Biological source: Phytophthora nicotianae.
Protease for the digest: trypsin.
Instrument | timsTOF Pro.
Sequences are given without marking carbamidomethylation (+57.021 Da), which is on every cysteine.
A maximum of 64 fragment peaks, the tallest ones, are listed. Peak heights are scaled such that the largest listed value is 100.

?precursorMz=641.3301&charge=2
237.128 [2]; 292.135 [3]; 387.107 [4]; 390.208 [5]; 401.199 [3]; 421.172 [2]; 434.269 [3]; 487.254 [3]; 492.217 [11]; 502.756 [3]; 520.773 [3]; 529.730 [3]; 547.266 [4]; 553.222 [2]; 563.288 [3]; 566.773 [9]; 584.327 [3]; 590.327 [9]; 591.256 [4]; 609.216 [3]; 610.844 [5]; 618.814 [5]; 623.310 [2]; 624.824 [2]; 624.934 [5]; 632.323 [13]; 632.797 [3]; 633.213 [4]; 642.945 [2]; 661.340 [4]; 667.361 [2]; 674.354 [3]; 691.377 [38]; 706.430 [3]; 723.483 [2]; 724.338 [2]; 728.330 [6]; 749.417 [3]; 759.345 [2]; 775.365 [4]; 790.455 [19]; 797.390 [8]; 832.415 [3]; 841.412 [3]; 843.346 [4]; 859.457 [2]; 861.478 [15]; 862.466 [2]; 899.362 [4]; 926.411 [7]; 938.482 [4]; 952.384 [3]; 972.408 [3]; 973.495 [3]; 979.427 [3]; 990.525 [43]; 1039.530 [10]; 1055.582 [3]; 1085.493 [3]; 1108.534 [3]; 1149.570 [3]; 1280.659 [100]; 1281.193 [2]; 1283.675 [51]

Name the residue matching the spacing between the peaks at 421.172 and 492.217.
They sit 71.045 apart, and that matches alanine (A) (residue mass 71.037).

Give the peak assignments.
292.14 = b_2+, 390.21 = y_3+, 421.17 = b_3+, 487.25 = y_9-NH3++, 492.22 = b_4+, 590.33 = y_5+, 632.32 = precursor-H2O++, 674.35 = y_6-NH3+, 691.38 = y_6+, 790.46 = y_7+, 861.48 = y_8+, 973.50 = y_9-NH3+, 990.53 = y_9+

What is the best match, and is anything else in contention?
1. YQEAVTSLTNR, probability 0.99

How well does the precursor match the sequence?
The m/z calculates to 641.3253, so the error is +7.5 ppm.

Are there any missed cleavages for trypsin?
The peptide contains none.